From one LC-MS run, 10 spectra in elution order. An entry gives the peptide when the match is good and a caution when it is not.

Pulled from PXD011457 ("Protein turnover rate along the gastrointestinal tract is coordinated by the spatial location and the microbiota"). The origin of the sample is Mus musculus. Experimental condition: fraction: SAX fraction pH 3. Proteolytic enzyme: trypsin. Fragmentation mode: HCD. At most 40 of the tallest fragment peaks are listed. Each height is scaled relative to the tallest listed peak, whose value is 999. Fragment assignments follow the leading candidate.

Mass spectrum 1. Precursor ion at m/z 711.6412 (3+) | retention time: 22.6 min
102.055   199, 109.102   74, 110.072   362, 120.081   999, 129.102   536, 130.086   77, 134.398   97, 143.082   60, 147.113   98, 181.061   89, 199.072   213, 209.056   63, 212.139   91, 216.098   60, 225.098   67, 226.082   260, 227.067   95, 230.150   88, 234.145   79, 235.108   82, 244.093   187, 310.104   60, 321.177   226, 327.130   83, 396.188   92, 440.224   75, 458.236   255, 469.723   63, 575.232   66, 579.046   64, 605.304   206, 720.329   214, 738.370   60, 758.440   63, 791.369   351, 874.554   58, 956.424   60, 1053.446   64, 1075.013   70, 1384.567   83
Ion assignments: y_1 +K at 147.113; y_2 +S at 234.145; y_3 +S at 321.177; y_4 +H at 458.236; y_5 +F at 605.304; y_6 +D at 720.329; y_7 +A at 791.369; y_7^2 at 396.188; y_8^2 +F at 469.723; y_12 at 1384.567; b_2 +EN at 244.093; y_1-H2O at 129.102; y_1-NH3 at 130.086; y_4-H2O at 440.224; b_2-H2O at 226.082; b_2-NH3 at 227.067; b_3-H2O at 327.130; a_1 at 102.055; a_2 at 216.098; internal TK-H2O at 212.139; internal HS at 225.098; internal TK at 230.150; immonium H at 110.072; immonium F at 120.081
Call: ENTSSTKSEDDFADFHSSK as its M+1 isotope (0.99)
PTMs: none
Protein match: Synergin gamma (Synrg, Q5SV85)
Location: 757-775
Species: Mus musculus
Measured neutral mass: 2131.902 Da (M+1 peak)

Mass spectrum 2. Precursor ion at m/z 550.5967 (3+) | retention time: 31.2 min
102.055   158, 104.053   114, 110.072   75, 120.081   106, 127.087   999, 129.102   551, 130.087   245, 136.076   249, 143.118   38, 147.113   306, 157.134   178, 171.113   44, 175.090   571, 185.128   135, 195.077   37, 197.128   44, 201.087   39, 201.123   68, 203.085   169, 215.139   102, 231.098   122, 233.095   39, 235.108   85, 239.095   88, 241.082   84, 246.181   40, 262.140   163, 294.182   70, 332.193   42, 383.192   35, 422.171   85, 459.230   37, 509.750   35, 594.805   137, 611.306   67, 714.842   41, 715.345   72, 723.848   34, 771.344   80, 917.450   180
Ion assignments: y_1 +K at 147.113; y_2 +D at 262.140; y_3 +C(cam) at 422.171; y_7 at 917.450; y_7^2 at 459.230; y_8^2 +T at 509.750; y_10^2 +GL at 594.805; y_12^2 +EE at 723.848; b_2 +AM at 203.085; y_1-H2O at 129.102; y_1-NH3 at 130.087; y_12-H2O^2 at 714.842; a_2 at 175.090; internal PREIC(cam)D at 771.344; immonium E at 102.055; immonium M at 104.053; y_12-H2O^2 M+1 at 715.345
Call: AMEEGLTPREIC(cam)DK as its M+1 isotope (0.99)
PTMs: carbamidomethylation on C12
Protein match: Methionine--tRNA ligase, cytoplasmic (Mars1, Q68FL6)
Location: 324-337
Species: Mus musculus
Measured neutral mass: 1648.768 Da (M+1 peak)

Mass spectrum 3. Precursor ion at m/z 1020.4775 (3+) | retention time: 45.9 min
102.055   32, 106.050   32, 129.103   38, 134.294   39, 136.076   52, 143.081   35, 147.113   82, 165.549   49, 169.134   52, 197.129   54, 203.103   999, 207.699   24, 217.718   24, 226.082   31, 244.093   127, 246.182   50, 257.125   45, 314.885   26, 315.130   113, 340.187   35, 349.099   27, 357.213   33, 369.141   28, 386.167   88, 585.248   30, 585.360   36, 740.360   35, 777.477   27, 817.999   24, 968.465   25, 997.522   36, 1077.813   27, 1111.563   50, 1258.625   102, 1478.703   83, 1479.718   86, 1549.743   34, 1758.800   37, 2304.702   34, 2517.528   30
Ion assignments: y_1 +S at 106.050; y_2 +P at 203.103; b_2 +VP at 197.129; b_9 at 997.522; a_2 at 169.134; internal VEK at 357.213; internal PVSDAD at 585.248; immonium E at 102.055
Call: VPTTVEDRVSDC(cam)TPAVEKPVSDADASEPS as its M+1 isotope (0.60); else something else (0.40)
Measured neutral mass: 3058.411 Da (M+1 peak)

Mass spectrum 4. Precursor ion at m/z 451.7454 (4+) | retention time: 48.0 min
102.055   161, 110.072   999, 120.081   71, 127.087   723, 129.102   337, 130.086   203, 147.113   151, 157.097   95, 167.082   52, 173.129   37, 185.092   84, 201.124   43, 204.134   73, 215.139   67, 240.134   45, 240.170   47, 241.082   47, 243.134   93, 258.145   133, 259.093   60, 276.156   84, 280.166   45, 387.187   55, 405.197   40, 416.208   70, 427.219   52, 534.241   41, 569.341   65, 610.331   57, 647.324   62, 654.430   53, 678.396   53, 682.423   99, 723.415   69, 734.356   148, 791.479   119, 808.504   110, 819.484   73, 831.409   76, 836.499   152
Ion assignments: y_1 +K at 147.113; y_2 +E at 276.156; y_3 +E at 405.197; y_4 +E at 534.241; y_5 +L at 647.324; y_6 +S at 734.356; y_7 +P at 831.409; y_7^2 at 416.208; b_5 at 610.331; b_6 +L at 723.415; b_7 +L at 836.499; y_1-H2O at 129.102; y_1-NH3 at 130.086; y_2-H2O at 258.145; y_3-H2O at 387.187; a_1 at 127.087; a_2 at 240.170; a_7 at 808.504; internal PS-CO at 157.097; internal PS-H2O at 167.082; internal SL-CO at 173.129; internal PS at 185.092; internal SL at 201.124; internal LE-CO at 215.139; internal EE-H2O at 241.082; internal LE at 243.134; internal EE at 259.093; internal PSLE at 427.219; immonium E at 102.055; immonium H at 110.072
Call: (cam)-PLARDLLHPSLEEEK (0.70); else something else (0.30)
Measured neutral mass: 1802.952 Da

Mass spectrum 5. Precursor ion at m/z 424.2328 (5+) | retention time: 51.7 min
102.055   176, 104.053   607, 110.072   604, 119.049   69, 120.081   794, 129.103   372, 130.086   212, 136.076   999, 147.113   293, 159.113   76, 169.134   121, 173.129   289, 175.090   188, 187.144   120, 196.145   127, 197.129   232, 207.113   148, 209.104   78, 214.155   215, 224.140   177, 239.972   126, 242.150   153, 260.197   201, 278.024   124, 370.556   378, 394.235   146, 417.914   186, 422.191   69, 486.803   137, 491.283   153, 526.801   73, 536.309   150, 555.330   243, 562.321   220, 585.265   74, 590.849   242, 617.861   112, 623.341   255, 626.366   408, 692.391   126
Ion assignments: y_1 +K at 147.113; y_2 +I at 260.197; y_8^2 at 486.803; y_9^2 +H at 555.330; y_9^3 at 370.556; y_10^2 +A at 590.849; y_10^3 at 394.235; y_11^2 +A at 626.366; y_11^3 at 417.914; b_2 +QL at 242.150; y_1-H2O at 129.103; y_1-NH3 at 130.086; b_2-H2O at 224.140; a_2 at 214.155; internal AH at 209.104; immonium E at 102.055; immonium M at 104.053; immonium H at 110.072; immonium Y at 136.076
Call: QLYESLMAAHVSRDRVIK as its M+1 isotope (0.90)
PTMs: none
Protein match: Protein MIX23 (Mix23, Q8R3Q6)
Location: 55-72
Species: Mus musculus
Measured neutral mass: 2116.128 Da (M+1 peak)

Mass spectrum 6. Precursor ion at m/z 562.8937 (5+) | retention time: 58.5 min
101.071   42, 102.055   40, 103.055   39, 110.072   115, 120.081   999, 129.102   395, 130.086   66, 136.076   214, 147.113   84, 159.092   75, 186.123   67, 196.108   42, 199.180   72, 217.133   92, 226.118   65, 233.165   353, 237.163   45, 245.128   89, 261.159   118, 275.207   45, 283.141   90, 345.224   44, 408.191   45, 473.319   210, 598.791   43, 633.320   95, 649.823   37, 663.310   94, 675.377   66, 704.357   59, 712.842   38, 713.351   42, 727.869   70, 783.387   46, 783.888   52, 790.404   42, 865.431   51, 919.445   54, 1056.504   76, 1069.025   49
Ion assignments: y_1 +K at 147.113; y_4 +IRG at 473.319; y_4^2 at 237.163; y_6 +SD at 675.377; y_7 +D at 790.404; y_8 +E at 919.445; y_9 +H at 1056.504; y_11^2 +NK at 649.823; y_13^2 +GV at 727.869; y_15^2 +FQ at 865.431; y_18^2 +PFY at 1069.025; b_2 +FL at 261.159; y_1-H2O at 129.102; y_1-NH3 at 130.086; y_2-H2O at 186.123; y_14-NH3^2 at 783.387; a_2 at 233.165; internal PF-CO at 217.133; internal PF at 245.128; internal PFY at 408.191; immonium Q at 101.071; immonium E at 102.055; immonium H at 110.072; immonium F at 120.081; immonium Y at 136.076; y_14-NH3^2 M+1 at 783.888
Call: FLINGKPFYFQGVNKHEDSDIRGK as its M+1 isotope (0.60); else FLIN(deam)GKPFYFQGVNKHEDSDIRGK (0.25)
Protein match: Beta-glucuronidase (Gusb, P12265)
Location: 332-355
Species: Mus musculus
Measured neutral mass: 2809.432 Da (M+1 peak)

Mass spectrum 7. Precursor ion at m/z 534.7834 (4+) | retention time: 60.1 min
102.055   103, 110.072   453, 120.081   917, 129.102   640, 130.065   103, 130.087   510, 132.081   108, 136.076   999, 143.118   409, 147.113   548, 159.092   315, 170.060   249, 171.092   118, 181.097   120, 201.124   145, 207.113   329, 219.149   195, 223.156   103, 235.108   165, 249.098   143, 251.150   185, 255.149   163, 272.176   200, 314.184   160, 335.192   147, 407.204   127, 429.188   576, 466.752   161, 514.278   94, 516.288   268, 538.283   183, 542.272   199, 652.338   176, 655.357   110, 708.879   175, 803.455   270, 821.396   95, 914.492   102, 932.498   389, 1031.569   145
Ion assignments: y_1 +K at 147.113; y_6 at 803.455; y_7 +E at 932.498; y_7^2 at 466.752; y_8 +V at 1031.569; y_8^2 at 516.288; b_3 +YQH at 429.188; b_4 +L at 542.272; b_5 +I at 655.357; y_1-H2O at 129.102; y_1-NH3 at 130.087; y_7-H2O at 914.492; a_4 at 514.278; internal SF-CO at 207.113; internal HL-CO at 223.156; internal SF at 235.108; internal HL at 251.150; immonium E at 102.055; immonium H at 110.072; immonium F at 120.081; immonium Y at 136.076
Call: YQHLITNSFVEC(cam)NRLLK as its M+1 isotope (0.90)
PTMs: carbamidomethylation on C12
Protein match: E3 ubiquitin-protein ligase ARIH1 (Arih1, Q9Z1K5)
Location: 256-272
Species: Mus musculus
Measured neutral mass: 2135.104 Da (M+1 peak)

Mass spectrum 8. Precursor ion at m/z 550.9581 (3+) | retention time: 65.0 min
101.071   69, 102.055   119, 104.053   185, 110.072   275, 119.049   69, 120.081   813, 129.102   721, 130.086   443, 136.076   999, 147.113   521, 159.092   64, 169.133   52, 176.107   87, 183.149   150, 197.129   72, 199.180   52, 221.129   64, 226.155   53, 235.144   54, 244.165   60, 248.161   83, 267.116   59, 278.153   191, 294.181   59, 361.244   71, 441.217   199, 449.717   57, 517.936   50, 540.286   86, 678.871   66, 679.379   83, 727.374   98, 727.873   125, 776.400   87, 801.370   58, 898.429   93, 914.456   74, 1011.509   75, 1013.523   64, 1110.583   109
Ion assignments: y_1 +K at 147.113; y_2 +M at 278.153; y_3 +Y at 441.217; y_4 +V at 540.286; y_12^2 at 727.374; b_2 +VP at 197.129; b_10 at 1110.583; y_1-H2O at 129.102; y_1-NH3 at 130.086; a_2 at 169.133; immonium E at 102.055; immonium M at 104.053; immonium Y at 136.076; y_12^2 M+1 at 727.873
Call: VPLERDAESLVYMK as its M+1 isotope (0.90)
PTMs: none
Protein match: Protein arginine methyltransferase NDUFAF7, mitochondrial (Ndufaf7, Q9CWG8)
Location: 169-182
Species: Mus musculus
Measured neutral mass: 1649.852 Da (M+1 peak)

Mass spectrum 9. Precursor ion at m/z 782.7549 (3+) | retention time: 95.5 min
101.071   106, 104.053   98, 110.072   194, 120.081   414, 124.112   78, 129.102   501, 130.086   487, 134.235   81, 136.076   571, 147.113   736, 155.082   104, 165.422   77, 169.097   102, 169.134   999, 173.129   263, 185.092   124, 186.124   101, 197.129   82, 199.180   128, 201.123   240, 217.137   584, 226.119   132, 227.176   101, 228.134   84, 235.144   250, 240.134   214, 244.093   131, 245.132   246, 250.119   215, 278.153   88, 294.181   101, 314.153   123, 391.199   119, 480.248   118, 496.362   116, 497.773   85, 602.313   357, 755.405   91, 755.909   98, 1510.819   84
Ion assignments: y_1 +K at 147.113; y_2 +M at 278.153; y_4 +TT at 480.248; y_14^2 at 755.405; b_2 +LM at 245.132; y_1-H2O at 129.102; y_1-NH3 at 130.086; b_3-H2O at 314.153; a_2 at 217.137; internal INY at 391.199; immonium M at 104.053; immonium Y at 136.076; y_14^2 M+1 at 755.909
Call: LMSINYLGSVYPSRAVITTMK as its M+2 isotope (0.90)
PTMs: none
Protein match: 3-ketodihydrosphingosine reductase (Kdsr, Q6GV12)
Location: 141-161
Species: Mus musculus
Measured neutral mass: 2345.243 Da (M+2 peak)

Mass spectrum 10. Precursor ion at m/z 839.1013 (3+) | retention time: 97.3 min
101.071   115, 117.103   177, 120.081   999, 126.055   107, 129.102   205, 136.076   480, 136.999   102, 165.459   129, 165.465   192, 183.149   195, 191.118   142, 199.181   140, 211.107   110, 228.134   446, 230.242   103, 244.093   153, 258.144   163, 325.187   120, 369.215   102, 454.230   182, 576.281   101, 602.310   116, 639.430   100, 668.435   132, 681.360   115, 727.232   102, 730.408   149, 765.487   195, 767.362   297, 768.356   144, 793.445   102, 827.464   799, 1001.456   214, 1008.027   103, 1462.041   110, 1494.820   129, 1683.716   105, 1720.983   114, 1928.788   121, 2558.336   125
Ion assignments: y_6 at 730.408; y_7 +P at 827.464; b_2 +VQ at 228.134; b_3 +P at 325.187; y_1-H2O at 129.102; y_2-NH3 at 258.144; b_2-NH3 at 211.107; internal DQ at 244.093; internal PINE at 454.230; internal PINEVQ at 681.360; immonium Q at 101.071; immonium F at 120.081; immonium Y at 136.076
Call: VQPPTIDQDYAIAFQPINEVQK as its M+1 isotope (0.60); else something else (0.40)
Measured neutral mass: 2514.282 Da (M+1 peak)